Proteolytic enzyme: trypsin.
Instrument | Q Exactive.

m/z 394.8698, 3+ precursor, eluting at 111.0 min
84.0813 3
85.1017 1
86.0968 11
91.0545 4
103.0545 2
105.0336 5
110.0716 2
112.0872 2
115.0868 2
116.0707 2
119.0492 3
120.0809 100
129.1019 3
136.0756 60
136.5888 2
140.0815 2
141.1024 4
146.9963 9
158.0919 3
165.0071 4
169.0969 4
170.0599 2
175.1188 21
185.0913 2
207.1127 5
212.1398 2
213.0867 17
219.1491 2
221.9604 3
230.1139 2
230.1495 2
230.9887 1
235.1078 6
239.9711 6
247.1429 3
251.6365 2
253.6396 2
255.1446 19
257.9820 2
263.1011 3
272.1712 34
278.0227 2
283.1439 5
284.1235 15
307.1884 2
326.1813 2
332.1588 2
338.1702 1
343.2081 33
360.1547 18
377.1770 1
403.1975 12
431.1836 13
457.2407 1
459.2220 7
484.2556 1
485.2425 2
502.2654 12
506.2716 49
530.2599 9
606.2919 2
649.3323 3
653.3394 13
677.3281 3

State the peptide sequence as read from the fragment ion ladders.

The precursor sits at m/z 394.8698 with charge 3+, so the neutral mass is 1181.588 Da.

y-ion ladder, read starting at the C-terminus, from H2O plus a proton (19.018):
y1 175.1188: +156.1010 = R
y2 272.1712: +97.0524 = P
y3 343.2081: +71.0369 = A
y4 506.2716: +163.0635 = Y
y5 653.3394: +147.0678 = F
Remaining mass between the last y ion and MH+: 529.26 = an unresolved gap

b series, N-terminal residue first, counted from a proton (1.007):
b2 169.0969: +168.0896 = maybe A + P; order not shown
b3 284.1235: +115.0266 = D
b5 530.2599: +246.1364 = maybe F + V; order not shown
b6 677.3281: +147.0682 = F

Together the steps give {168.0896}D{246.1364}FYAPR, with each open stretch written as its mass.

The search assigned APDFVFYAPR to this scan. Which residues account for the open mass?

AP accounts for the 168.0896 gap (calc. 168.090).
FV accounts for the 246.1364 gap (calc. 246.137).
Calculated mass 1181.587 Da; observed 1181.588 Da.

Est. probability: 99%
Fragment ions:
| m/z | ion |
|---|---|
| 112.09 | Imm-R-NH3 |
| 120.08 | Imm-F |
| 136.08 | Imm-Y |
| 136.59 | y2²⁺ |
| 141.10 | a2 |
| 158.09 | y1-NH3 |
| 169.10 | b2 |
| 175.12 | y1 |
| 185.09 | PD-CO internal |
| 207.11 | YA-CO internal |
| 213.09 | PD internal |
| 219.15 | FV-CO internal |
| 235.11 | YA internal |
| 247.14 | FV internal |
| 253.64 | y4²⁺ |
| 255.14 | y2-NH3 |
| 263.10 | DF internal |
| 272.17 | y2 |
| 284.12 | b3 |
| 326.18 | y3-NH3 |
| 332.16 | YAP internal |
| 343.21 | y3 |
| 360.15 | PDF internal |
| 459.22 | PDFV internal |
| 502.27 | a5 |
| 506.27 | y4 |
| 530.26 | b5 |
| 606.29 | PDFVF internal |
| 649.33 | a6 |
| 653.34 | y5 |
| 677.33 | b6 |